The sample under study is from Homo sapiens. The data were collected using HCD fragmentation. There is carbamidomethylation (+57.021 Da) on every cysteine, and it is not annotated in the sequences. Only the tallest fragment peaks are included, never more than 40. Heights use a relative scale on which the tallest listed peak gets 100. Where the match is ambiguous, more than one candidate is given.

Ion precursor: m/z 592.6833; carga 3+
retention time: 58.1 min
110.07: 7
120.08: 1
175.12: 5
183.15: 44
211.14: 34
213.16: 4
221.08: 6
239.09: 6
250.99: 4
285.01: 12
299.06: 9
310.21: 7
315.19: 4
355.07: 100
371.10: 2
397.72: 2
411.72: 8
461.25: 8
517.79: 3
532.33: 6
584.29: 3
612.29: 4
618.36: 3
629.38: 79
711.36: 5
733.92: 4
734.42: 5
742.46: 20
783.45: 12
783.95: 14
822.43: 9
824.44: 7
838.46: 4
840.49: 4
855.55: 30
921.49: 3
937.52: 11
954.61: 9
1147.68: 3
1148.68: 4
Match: PLVGNFGHVLLPPFLR (firm)
Mods: none | Formula: C87H134N22O18 | Error: +1.9 ppm | Bond coverage: 8 of 15 | From protein: Cytochrome P450 2U1 (CYP2U1, Q7Z449) | Measured neutral mass: 1775.028 Da
Peaks accounted for:
110.07: 7 <Imm-H>
120.08: 1 <Imm-F>
175.12: 5 <y_1>
183.15: 44 <a_2>
211.14: 34 <b_2>
213.16: 4 <int. LV>
221.08: 6 <?>
239.09: 6 <?>
250.99: 4 <?>
285.01: 12 <?>
299.06: 9 <?>
310.21: 7 <b_3>
315.19: 4 <y_5^2+>
355.07: 100 <?>
371.10: 2 <?>
397.72: 2 <?>
411.72: 8 <b_8^2+>
461.25: 8 <b_9^2+>
517.79: 3 <b_10^2+>
532.33: 6 <y_4>
584.29: 3 <?>
612.29: 4 <?>
618.36: 3 <?>
629.38: 79 <y_5>
711.36: 5 <?>
733.92: 4 <y_13^2+>
734.42: 5 <y_13^2+ iso1>
742.46: 20 <y_6>
783.45: 12 <y_14^2+>
783.95: 14 <y_14^2+ iso1>
822.43: 9 <b_8>
824.44: 7 <?>
838.46: 4 <?>
840.49: 4 <?>
855.55: 30 <y_7>
921.49: 3 <b_9>
937.52: 11 <?>
954.61: 9 <y_8>
1147.68: 3 <?>
1148.68: 4 <?>